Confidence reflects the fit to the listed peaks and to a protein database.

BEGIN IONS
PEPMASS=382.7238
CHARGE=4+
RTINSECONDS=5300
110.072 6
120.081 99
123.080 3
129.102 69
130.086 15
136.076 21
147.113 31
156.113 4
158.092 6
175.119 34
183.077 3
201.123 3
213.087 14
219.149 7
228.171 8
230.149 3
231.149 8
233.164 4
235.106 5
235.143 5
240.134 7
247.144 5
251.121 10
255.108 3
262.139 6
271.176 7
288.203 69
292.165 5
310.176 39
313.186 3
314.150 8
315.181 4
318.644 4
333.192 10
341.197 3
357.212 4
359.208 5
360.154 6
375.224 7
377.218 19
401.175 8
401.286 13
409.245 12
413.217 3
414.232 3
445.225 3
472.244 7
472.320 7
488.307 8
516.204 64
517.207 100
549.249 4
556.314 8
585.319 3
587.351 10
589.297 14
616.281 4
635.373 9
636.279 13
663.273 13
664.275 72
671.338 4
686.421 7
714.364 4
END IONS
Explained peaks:
175.119 → y1
288.203 → y2
401.286 → y3
472.320 → y4
587.351 → y5
686.421 → y6
228.171 → b2
357.212 → b3
472.244 → b4
585.319 → b5
714.364 → b6
414.232 → b11(3+)
158.092 → y1-NH3
271.176 → y2-NH3
413.217 → b7-NH3(2+)
Assignment: VKEDLEKVN[Deamidated]AILR - very strong, 99%
Modifications: deamidation on N9 | Elemental formula: C67H118N18O22 | Theoretical neutral mass: 1526.8668 Da | Precursor mass error: -0.5 ppm | Intensity explained: 19% | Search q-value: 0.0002 | Order not shown by the fragments: V1-K2

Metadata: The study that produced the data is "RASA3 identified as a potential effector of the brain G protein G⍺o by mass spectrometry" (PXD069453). Origin (species): Mus musculus. Conditions of this sample: material: whole brain lysate immunoprecipitate; treatment: anti-Gαo IP, GTPγS; dose: 100 µM nucleotide; extract: gel plug in-gel tryptic digest. The proteins had been digested by trypsin. Mass spectrometer: Q Exactive Plus. Fragmentation method: HCD.